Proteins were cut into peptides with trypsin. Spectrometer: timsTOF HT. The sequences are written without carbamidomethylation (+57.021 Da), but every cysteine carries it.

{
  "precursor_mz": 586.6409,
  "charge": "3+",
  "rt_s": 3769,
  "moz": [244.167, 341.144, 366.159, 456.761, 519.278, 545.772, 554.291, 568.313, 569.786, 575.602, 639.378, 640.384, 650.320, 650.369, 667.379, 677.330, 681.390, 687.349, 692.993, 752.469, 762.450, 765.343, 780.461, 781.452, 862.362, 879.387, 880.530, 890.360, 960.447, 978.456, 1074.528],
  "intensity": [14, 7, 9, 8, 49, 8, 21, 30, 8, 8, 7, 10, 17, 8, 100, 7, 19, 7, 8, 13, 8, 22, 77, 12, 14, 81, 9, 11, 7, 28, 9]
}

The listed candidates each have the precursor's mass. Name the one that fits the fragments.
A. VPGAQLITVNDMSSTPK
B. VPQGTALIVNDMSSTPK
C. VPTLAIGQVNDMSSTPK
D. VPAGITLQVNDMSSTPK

It's B: VPQGTALIVNDMSSTPK. The matched b and y ions number 7 for A, 9 for B, 7 for C and 7 for D.

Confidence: firm
Fragment ions:
y(2)	244.17
y(5)	519.28
y(6)	650.32
y(7)	765.34
y(8)	879.39
y(9)	978.46
b(6)	554.29
b(7)	667.38
b(8)	780.46
y(8)-NH3	862.36
y(9)-H2O	960.45
y(10)-NH3	1074.53
b(8)-H2O	762.45
a(7)	639.38
a(8)	752.47
internal PQGTAL	568.31